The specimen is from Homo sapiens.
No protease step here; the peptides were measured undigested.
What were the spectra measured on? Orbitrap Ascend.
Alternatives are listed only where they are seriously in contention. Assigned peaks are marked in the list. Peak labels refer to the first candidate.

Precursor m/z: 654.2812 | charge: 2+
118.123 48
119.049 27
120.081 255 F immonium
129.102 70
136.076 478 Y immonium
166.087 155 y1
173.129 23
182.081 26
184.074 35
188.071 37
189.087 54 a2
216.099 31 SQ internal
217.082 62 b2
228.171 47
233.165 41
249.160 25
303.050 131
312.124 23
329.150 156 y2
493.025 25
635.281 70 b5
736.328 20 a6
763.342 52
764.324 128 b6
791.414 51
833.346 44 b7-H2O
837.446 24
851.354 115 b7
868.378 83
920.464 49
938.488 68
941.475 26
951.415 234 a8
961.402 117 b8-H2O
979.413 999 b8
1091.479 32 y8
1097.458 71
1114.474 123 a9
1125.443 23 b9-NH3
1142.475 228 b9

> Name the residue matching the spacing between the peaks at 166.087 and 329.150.
A gap of 163.063 fits tyrosine (Y), residue mass 163.063.

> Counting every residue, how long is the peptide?
Length: 10 residues.

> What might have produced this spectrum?
SEFRDESQYF [99%]